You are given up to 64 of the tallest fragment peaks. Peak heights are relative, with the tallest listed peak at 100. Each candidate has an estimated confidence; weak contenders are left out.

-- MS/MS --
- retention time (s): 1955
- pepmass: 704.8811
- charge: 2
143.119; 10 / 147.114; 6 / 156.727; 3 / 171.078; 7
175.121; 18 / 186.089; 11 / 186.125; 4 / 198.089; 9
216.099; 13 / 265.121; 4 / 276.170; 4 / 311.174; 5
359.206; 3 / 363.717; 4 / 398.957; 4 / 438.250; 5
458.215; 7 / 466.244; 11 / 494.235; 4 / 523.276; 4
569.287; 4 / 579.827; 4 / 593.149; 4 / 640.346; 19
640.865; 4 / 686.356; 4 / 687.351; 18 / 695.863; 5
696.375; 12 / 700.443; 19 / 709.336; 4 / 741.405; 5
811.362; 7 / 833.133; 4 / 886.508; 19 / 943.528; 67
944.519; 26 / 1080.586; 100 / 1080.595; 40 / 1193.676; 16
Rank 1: [Carbamidomethyl]-ASLHGGEPTTIIR, 65%
Fragment annotation: 175.12 [y1], 700.44 [y6], 886.51 [y8], 943.53 [y9], 1080.59 [y10], 1193.68 [y11], 640.87 [y12++], 216.10 [b2], 466.24 [b4], 523.28 [b5], 709.34 [b7], 198.09 [b2-H2O], 311.17 [b3-H2O], 438.25 [a4], 696.38 [p-NH3++]

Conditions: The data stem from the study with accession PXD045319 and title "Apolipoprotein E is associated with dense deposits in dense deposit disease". The analysed material came from Homo sapiens. Sample conditions: material: laser-microdissected glomeruli (FFPE kidney biopsy); clinical group: dense deposit disease. The proteins had been digested by trypsin.